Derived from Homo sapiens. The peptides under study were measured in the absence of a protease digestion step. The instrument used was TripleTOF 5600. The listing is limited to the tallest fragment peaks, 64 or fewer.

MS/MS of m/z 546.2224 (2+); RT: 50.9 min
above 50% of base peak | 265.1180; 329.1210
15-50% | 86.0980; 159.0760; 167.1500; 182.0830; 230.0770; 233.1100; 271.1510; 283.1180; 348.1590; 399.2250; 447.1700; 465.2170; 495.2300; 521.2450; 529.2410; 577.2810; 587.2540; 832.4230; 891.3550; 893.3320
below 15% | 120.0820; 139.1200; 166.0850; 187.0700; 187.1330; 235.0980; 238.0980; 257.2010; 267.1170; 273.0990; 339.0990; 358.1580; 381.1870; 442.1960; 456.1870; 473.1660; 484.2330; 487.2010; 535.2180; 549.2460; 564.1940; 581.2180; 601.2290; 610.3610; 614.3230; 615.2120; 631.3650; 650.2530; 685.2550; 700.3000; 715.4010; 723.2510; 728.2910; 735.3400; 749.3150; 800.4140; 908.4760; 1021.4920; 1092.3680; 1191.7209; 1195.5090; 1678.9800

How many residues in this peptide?
9 amino acid residues.

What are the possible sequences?
- GENDFSIM[Oxidation]Y 99%

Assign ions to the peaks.
y1 at 182.0830, y2 at 329.1210, y3 at 442.1960, y4 at 529.2410, b2 at 187.0700, b6 at 650.2530, b8-NH3 at 893.3320, a2 at 159.0760, int. FSIM[Oxidation] at 495.2300, imm L/I at 86.0980, imm F at 120.0820

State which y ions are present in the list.
y1, y2, y3 and y4.

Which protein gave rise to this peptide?
Histone-lysine N-methyltransferase KMT5C (KMT5C, Q86Y97), residues 156 to 164.